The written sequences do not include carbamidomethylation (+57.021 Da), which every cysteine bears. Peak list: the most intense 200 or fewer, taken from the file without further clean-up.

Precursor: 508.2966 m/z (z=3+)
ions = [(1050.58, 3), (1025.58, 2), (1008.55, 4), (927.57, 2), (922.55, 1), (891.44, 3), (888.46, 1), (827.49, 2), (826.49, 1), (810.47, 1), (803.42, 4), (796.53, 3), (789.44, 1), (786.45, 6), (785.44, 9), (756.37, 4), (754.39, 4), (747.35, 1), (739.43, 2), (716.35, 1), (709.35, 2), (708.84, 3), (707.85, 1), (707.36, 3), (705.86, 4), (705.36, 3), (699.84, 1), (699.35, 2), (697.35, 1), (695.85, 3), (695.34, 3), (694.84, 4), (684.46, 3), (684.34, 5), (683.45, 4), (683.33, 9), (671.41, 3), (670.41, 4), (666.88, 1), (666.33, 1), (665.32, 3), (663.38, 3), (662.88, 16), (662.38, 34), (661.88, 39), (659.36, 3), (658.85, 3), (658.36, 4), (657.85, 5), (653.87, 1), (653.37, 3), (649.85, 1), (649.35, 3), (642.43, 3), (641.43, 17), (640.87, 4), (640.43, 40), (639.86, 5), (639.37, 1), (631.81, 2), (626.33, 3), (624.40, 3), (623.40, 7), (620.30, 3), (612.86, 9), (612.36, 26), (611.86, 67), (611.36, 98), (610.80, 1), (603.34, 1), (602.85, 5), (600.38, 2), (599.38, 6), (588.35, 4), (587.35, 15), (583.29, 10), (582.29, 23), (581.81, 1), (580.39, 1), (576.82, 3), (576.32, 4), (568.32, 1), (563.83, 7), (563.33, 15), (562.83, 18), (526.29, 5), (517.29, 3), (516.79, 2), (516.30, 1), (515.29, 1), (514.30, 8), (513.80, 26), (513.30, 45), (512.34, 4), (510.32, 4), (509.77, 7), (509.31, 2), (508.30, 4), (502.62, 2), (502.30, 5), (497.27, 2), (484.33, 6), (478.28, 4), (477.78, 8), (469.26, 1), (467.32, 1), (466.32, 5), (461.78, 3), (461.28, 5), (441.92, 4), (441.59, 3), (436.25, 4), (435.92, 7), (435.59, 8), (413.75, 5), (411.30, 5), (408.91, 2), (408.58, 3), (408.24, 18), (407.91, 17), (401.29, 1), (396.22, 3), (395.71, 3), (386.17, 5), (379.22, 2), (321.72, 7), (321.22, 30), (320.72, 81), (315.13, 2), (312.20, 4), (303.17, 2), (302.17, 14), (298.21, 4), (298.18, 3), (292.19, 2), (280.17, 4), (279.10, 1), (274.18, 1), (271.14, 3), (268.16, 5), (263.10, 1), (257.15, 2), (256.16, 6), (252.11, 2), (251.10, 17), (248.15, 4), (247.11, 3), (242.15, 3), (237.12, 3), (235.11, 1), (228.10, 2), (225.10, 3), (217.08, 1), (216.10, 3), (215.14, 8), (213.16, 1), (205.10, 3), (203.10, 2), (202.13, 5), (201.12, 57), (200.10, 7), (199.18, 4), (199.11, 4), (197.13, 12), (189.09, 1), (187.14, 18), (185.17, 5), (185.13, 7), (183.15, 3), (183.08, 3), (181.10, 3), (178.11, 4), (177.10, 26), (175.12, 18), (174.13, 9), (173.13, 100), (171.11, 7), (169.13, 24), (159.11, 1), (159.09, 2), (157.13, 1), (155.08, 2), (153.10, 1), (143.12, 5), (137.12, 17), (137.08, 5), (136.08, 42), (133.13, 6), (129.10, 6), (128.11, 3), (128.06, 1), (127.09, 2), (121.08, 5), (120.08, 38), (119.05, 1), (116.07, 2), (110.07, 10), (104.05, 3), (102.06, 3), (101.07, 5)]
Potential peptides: {"SLTPVAQADPLVRR": "very strong"}
Molecular formula: C66H115N21O20
Monoisotopic mass: 1521.8627 Da
Error: +3.4 ppm
Explained intensity: 63%
Source protein: Caprin-1 (CAPRIN1, Q14444)
Location: 343-356
Measured neutral mass: 1521.868 Da
Stretches of unproven order: S1-L2, A8-D9, P10-R13
Fragment ions: {"175.12": "y1", "320.72": "y5++", "826.49": "y7", "413.75": "y7++", "477.78": "y8++", "1025.58": "y9", "513.30": "y9++", "562.83": "y10++", "611.36": "y11++", "407.91": "y11+++", "661.88": "y12++", "441.59": "y12+++", "201.12": "b2", "302.17": "b3", "623.40": "y5-NH3", "312.20": "y5-NH3++", "469.26": "y8-NH3++", "1008.55": "y9-NH3", "602.85": "y11-NH3++", "653.37": "y12-NH3++", "173.13": "a2", "274.18": "a3", "502.30": "precursor-H2O+++", "502.62": "precursor-NH3+++", "508.30": "precursor+++", "143.12": "internal VA-CO", "169.13": "internal PV-CO", "171.11": "internal VA", "181.10": "internal TP-H2O", "185.17": "internal LV-CO", "187.14": "internal LT-CO", "197.13": "internal PV", "199.11": "internal TP", "200.10": "internal AQ", "213.16": "internal LV", "215.14": "internal LT", "268.16": "internal PVA", "271.14": "internal AQA", "280.17": "internal TPV-H2O", "298.18": "internal TPV", "315.13": "internal QAD", "386.17": "internal AQAD", "396.22": "internal PVAQ", "582.29": "internal PVAQAD", "101.07": "Q immonium", "174.13": "a2 iso1", "202.13": "b2 iso1", "303.17": "b3 iso1", "321.22": "y5++ iso1", "321.72": "y5++ iso2", "408.24": "y11+++ iso1", "408.58": "y11+++ iso2", "408.91": "y11+++ iso3", "441.92": "y12+++ iso1", "478.28": "y8++ iso1", "513.80": "y9++ iso1", "514.30": "y9++ iso2", "563.33": "y10++ iso1", "563.83": "y10++ iso2", "583.29": "internal PVAQAD iso1", "611.86": "y11++ iso1", "612.36": "y11++ iso2", "612.86": "y11++ iso3", "653.87": "y12-NH3++ iso1", "662.38": "y12++ iso1", "662.88": "y12++ iso2", "663.38": "y12++ iso3"}

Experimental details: Organism: Homo sapiens. Experimental condition: extract: whole proteome; method: triplex SILAC (light/medium/heavy), basic reversed-phase fractionation, Q Exactive; silac mix: light DMSO, medium lenalidomide 1 uM, heavy lenalidomide 10 uM; fraction: 03. Fragmented by HCD.